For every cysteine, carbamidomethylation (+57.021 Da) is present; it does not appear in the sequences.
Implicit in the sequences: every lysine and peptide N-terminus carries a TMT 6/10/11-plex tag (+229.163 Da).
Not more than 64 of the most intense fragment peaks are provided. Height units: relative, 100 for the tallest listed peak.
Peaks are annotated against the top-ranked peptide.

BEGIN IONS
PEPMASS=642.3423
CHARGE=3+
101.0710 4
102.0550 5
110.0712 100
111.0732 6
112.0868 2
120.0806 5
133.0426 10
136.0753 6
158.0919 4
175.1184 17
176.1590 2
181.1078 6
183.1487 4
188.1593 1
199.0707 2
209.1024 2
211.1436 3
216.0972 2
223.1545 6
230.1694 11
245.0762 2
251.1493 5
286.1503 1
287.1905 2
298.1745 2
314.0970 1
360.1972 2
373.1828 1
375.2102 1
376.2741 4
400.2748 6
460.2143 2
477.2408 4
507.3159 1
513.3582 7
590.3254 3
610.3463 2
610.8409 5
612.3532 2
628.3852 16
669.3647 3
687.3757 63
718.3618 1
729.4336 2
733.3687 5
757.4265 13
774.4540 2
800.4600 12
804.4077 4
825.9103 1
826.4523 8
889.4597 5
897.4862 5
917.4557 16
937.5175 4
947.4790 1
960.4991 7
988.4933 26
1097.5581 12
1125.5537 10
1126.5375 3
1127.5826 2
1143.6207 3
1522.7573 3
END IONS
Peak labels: {"175.1184": "y1", "477.2408": "y4", "590.3254": "y5", "687.3757": "y6", "800.4600": "y7", "937.5175": "y8", "287.1905": "b1", "400.2748": "b2", "513.3582": "b3", "628.3852": "b4", "757.4265": "b5", "917.4557": "b6", "988.4933": "b7", "1125.5537": "b8", "158.0919": "y1-NH3", "286.1503": "y2-NH3", "373.1828": "y3-NH3", "460.2143": "y4-NH3", "669.3647": "y6-H2O", "729.4336": "a5", "889.4597": "a6", "960.4991": "a7", "1097.5581": "a8", "181.1078": "int(AH-CO)", "183.1487": "int(LP-CO)", "209.1024": "int(AH)", "211.1436": "int(LP)", "216.0972": "int(SQ)", "223.1545": "int(HL-CO)", "245.0762": "int(DE)", "251.1493": "int(HL)", "298.1745": "int(PLS)", "101.0710": "imm Q", "102.0550": "imm E", "110.0712": "imm H", "112.0868": "imm R-NH3", "133.0426": "imm C(cam)", "230.1694": "whole tag", "111.0732": "imm H isotope"}
ID: GILDECAHLPLSSQR
Reliability: 0.99
Mods: only the fixed ones
Mass error: +0.6 ppm
Explained intensity: 84%
Cleavages seen: 12 of 14
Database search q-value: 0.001
Measured neutral mass: 1924.005 Da
Peptide ends: one end was not made by the enzyme

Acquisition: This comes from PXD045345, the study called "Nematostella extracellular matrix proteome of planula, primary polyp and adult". Taxonomy: Nematostella vectensis. Recorded for this sample: material: decellularized mesoglea (extracellular matrix). Peptides were generated by digestion with trypsin. Acquisition instrument: Q Exactive.